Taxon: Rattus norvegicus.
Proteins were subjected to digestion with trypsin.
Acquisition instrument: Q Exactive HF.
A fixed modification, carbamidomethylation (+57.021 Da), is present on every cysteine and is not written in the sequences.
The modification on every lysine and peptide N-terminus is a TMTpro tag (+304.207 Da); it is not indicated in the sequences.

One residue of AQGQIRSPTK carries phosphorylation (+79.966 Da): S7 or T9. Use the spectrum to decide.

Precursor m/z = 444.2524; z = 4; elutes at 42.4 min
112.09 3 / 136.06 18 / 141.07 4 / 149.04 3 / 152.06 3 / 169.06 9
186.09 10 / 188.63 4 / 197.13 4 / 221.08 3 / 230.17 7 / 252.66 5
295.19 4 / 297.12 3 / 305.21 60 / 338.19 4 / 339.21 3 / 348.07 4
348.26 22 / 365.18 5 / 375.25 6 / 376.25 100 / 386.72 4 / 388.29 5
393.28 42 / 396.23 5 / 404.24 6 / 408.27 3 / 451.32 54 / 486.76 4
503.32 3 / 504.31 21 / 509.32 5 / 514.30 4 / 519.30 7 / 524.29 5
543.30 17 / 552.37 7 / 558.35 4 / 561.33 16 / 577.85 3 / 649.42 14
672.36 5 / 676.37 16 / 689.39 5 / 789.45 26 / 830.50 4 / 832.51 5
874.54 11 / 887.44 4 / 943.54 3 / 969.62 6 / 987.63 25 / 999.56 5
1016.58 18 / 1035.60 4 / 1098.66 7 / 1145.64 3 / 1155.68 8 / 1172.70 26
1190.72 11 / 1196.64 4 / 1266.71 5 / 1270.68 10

AQGQIRS(ph)PTK, modified at S7. Looking at y2 at 552.37 and y3 at 649.42, the match is with S7, not with T9.

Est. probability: 99%
Marked peaks: 451.32 [y1 +K]; 552.37 [y2 +T]; 649.42 [y3 +P]; 486.76 [y5 2+ +RS(ph)]; 543.30 [y6 2+ +I]; 1270.68 [y8 +GQ]; 376.25 [b1 +A]; 504.31 [b2 +Q]; 561.33 [b3 +G]; 689.39 [b4 +Q]; 874.54 [y5-H3PO4]; 987.63 [y6-H3PO4]; 1196.64 [y7-NH3]; 558.35 [y7-H3PO4 2+]; 1172.70 [y8-H3PO4]; 672.36 [b4-NH3]; 514.30 [b7-H3PO4 2+]; 348.26 [a1]; 186.09 [int(QG)]; 112.09 [imm(R-NH3)]; 305.21 [tag ion]